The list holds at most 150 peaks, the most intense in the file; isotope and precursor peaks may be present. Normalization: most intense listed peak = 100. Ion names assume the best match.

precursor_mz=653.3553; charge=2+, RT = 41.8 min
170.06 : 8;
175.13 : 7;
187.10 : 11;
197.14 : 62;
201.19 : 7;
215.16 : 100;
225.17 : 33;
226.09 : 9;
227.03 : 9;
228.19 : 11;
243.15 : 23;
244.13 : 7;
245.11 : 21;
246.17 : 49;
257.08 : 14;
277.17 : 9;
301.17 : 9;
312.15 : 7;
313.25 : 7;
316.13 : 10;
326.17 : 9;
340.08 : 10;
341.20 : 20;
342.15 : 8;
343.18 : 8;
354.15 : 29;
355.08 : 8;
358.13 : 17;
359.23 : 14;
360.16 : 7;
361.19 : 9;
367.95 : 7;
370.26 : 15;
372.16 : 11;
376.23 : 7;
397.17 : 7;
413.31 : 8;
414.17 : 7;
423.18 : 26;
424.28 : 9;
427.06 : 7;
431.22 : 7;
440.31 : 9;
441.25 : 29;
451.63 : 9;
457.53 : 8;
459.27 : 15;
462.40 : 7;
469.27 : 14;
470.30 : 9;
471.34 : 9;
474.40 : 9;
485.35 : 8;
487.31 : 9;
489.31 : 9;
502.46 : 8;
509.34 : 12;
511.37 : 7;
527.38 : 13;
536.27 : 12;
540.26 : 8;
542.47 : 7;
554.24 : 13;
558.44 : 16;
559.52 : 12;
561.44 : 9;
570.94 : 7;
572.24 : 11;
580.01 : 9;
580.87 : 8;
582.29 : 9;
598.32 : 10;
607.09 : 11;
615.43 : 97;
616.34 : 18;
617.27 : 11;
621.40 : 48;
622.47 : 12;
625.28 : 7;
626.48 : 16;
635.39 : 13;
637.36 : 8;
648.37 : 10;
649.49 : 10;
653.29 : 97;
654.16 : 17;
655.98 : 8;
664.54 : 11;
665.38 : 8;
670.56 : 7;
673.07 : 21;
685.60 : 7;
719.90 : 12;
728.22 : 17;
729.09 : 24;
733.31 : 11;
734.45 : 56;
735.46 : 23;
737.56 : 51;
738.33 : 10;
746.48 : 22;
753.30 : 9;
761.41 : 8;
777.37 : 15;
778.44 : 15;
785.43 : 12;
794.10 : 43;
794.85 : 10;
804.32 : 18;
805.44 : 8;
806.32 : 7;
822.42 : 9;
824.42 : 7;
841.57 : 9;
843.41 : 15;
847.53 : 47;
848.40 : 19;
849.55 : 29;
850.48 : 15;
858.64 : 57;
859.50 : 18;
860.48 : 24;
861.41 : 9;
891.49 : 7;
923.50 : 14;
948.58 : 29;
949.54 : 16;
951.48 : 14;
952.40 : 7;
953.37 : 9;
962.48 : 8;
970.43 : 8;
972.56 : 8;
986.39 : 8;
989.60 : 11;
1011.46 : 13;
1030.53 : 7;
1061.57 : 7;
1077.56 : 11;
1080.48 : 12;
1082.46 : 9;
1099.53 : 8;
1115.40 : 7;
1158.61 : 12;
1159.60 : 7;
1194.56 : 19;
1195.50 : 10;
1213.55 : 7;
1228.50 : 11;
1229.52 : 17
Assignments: {"175.13": "y(1)", "246.17": "y(2)", "361.19": "y(3)", "474.40": "y(4)", "621.40": "y(5)", "734.45": "y(6)", "367.95": "y(6)²⁺", "847.53": "y(7)", "948.58": "y(8)", "1061.57": "y(9)", "245.11": "b(2)", "358.13": "b(3)", "459.27": "b(4)", "572.24": "b(5)", "228.19": "y(2)-H2O", "343.18": "y(3)-H2O", "227.03": "b(2)-H2O", "340.08": "b(3)-H2O", "441.25": "b(4)-H2O", "431.22": "a(4)", "622.47": "y(5) isotope", "735.46": "y(6) isotope", "848.40": "y(7) isotope", "949.54": "y(8) isotope"}
Best match: EDLTLIFLDAR - near certain, 99%
PTMs: none; Error: -1.2 ppm; Matched intensity: 20%; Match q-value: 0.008; Measured neutral mass: 1304.696 Da; Residues the ladder does not order: E1-D2

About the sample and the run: Sample details: organism: enrichment culture (Acetobacterium wieringae and Comamonas sp.); material: cells; medium: H2/bicarbonate minimal medium; treatment: no isoprene; time: 10 days. The proteins underwent trypsin digestion. Peptides were fragmented with HCD and the spectra were recorded on Orbitrap Fusion Lumos. Fragment tolerance: 0.5 m/z.